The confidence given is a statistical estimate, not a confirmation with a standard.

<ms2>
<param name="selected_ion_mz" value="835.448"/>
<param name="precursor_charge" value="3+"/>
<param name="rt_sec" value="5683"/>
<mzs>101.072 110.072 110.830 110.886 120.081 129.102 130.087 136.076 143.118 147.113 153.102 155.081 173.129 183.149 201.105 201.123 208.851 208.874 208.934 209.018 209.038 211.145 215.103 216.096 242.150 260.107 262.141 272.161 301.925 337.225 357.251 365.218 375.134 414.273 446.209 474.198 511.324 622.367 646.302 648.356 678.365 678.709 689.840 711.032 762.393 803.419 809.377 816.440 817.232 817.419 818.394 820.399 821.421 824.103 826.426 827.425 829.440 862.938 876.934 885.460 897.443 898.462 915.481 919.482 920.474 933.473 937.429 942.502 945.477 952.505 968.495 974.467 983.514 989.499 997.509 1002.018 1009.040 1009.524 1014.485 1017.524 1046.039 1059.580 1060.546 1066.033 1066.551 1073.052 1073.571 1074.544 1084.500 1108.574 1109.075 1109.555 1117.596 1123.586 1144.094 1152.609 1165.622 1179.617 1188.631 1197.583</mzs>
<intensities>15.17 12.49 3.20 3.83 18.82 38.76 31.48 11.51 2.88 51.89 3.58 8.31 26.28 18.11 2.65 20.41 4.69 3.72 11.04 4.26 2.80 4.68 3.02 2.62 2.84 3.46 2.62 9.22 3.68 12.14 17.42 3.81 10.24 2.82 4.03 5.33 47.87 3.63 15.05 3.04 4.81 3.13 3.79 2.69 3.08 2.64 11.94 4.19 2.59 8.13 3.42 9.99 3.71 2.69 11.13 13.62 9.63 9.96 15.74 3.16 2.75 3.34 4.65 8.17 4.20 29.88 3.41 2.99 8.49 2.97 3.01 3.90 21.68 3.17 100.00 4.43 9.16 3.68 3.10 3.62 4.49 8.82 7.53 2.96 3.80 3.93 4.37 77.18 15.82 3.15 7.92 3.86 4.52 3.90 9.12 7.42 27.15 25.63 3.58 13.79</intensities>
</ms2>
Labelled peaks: 147.113 is y1 +K, 357.251 is y3 +PI, 414.273 is y4 +G, 511.324 is y5 +P, 1152.609 is y20++, 201.123 is b2 +SL, 272.161 is b3 +A, 689.840 is b12++, 820.399 is b14++ +FN, 876.934 is b15++ +I, 933.473 is b16++ +I, 997.509 is b17++ +Q, 1046.039 is b18++ +P, 1074.544 is b19++ +G, 1179.617 is b21++ +PI, 129.102 is y1-H2O, 130.087 is y1-NH3, 1073.052 is y18-NH3++, 1108.574 is y19-NH3++, 1144.094 is y20-NH3++, 1066.033 is b19-NH3++, 173.129 is a2, 829.440 is prec-H2O+++, 155.081 is internal-PG, 183.149 is internal-PI-CO, 211.145 is internal-PI, 242.150 is internal-IQ, 365.218 is internal-PGPI, 101.072 is imm Q, 120.081 is imm F, 136.076 is imm Y, 1109.075 is y19-NH3++ M+1
Peptide: SLAAEWGRYGMRFNIIQPGPIK
Certainty: 90%
Competing matches: -
Monoisotopic mass: 2503.3158 Da
Explained intensity: 61%
Taxon: Mus musculus
Measured neutral mass: 2503.322 Da
Residues the ladder does not order: S1-L2, A4-R12, F13-N14, P20-I21

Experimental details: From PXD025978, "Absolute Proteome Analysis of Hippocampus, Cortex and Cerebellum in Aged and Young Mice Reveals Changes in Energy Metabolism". Sample origin: Mus musculus. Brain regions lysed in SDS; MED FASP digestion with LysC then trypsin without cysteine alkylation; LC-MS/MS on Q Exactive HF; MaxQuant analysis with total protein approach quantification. The sample: strain: C57BL/10J; extract: SDS lysate, MED FASP LysC and trypsin digest. The protease here was trypsin. MS instrument: Q Exactive HF | fragmentation: HCD.